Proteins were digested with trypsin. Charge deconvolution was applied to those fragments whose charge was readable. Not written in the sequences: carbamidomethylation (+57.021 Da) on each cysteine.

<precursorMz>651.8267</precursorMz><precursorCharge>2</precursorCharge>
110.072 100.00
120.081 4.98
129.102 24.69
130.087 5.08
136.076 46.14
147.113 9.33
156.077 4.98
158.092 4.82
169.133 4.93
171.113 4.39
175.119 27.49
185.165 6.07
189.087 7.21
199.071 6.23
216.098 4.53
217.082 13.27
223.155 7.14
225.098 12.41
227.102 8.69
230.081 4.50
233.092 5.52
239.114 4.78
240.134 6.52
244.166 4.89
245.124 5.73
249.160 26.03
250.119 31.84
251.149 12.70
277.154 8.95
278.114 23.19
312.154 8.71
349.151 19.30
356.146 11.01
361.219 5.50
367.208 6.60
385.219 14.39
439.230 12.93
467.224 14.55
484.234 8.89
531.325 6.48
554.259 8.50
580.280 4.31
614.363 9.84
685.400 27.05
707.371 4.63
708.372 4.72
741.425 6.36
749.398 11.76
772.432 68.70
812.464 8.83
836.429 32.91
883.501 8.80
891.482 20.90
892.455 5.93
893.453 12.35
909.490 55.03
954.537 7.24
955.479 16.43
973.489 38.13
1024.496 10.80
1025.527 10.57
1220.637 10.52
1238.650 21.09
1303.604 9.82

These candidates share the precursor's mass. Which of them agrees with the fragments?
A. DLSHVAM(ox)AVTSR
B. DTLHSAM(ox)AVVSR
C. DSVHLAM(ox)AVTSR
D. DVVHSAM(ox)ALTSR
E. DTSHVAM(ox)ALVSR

The peptide is DTLHSAM(ox)AVVSR (B).

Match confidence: very strong
Ions assigned:
m/z 110.072: H immonium
m/z 772.432: y8-CH4SO
m/z 909.490: y9-CH4SO
m/z 973.489: y9
m/z 836.429: y8
m/z 175.119: y1
m/z 685.400: y7-CH4SO
m/z 955.479: y9-H2O
m/z 467.224: b4
m/z 217.082: b2
m/z 439.230: a4
m/z 749.398: y7
m/z 614.363: y6-CH4SO
m/z 312.154: b3-H2O
m/z 554.259: b5
m/z 189.087: a2
m/z 531.325: y5
m/z 199.071: b2-H2O
m/z 245.124: y2-NH3
m/z 361.219: y3
m/z 158.092: y1-NH3